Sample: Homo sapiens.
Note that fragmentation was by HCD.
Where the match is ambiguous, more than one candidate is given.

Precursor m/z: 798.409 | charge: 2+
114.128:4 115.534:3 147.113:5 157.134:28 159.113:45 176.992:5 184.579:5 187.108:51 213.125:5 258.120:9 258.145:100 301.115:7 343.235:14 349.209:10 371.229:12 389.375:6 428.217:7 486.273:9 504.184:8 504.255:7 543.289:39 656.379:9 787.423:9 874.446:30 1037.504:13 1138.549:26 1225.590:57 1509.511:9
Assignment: SVAISTYSMLGHTTK (prob. 99%)
Molecular formula: C69H114N18O23S
Calculated mass: 1594.8025 Da
Share of listed intensity explained: 77%
Backbone bonds with an ion: 10 of 14
From protein: General transcription and DNA repair factor IIH helicase/translocase subunit XPB (ERCC3, P19447)
Position in protein: 404-418
Taxon: Homo sapiens
Precursor neutral mass: 1594.803 Da
Ion assignments: 147.113 -> y1, 159.113 -> a2, 187.108 -> b2, 258.145 -> b3, 343.235 -> a4, 349.209 -> y3, 371.229 -> b4, 543.289 -> y5, 656.379 -> y6, 874.446 -> y8, 1037.504 -> y9, 1138.549 -> y10, 1225.590 -> y11